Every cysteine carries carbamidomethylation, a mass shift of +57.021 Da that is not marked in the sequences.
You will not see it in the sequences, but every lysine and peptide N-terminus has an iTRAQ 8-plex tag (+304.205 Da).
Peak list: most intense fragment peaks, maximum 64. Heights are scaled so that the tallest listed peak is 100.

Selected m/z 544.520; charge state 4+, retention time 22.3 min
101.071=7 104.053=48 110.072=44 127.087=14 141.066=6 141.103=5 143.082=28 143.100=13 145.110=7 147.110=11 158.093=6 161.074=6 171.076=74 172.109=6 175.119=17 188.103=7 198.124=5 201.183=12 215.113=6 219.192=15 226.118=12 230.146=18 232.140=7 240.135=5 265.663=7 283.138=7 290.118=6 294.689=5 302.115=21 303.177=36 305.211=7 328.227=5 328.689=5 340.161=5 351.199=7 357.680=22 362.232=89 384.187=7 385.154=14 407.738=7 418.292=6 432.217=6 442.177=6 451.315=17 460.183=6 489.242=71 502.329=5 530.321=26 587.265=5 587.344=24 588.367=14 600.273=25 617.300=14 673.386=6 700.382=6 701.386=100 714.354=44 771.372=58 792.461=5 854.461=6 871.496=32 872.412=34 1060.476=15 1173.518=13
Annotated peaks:
175.119	y1 +R
232.140	y2 +G
303.177	y3 +A
432.217	y4 +E
489.242	y5 +G
617.300	y6 +Q
714.354	y7 +P
357.680	y7^2
771.372	y8 +G
872.412	y9 +T
1173.518	y12 +PGM[Oxidation]
587.265	y12^2
362.232	b1 +G
530.321	b3 +PA
587.344	b4 +G
701.386	b5 +N
871.496	b7 +IG
158.093	y1-17
215.113	y2-17
600.273	y6-17
854.461	b7-17
502.329	a3
198.124	internal-PQ-28
226.118	internal-PQ
283.138	internal-GPQ
302.115	internal-PGM[Oxidation]
340.161	internal-PAGN
384.187	internal-TGPQ
460.183	internal-PGM[Oxidation]TG
101.071	immonium Q
104.053	immonium M
305.211	cleaved tag
Interpretation: GPAGNIGMPGM[Oxidation]TGPQGEAGR (0.45) / GPAGNIGM[Oxidation]PGMTGPQGEAGR (0.40) / GPAGNIGMP[Oxidation]GMTGPQGEAGR (0.15)
Localization is not certain.
Source protein: Collagen type I alpha 2 (COLlA2, E2IPR2)
Observed mass: 2174.051 Da

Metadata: The proteins were cleaved with trypsin. MS/MS acquired on Q Exactive.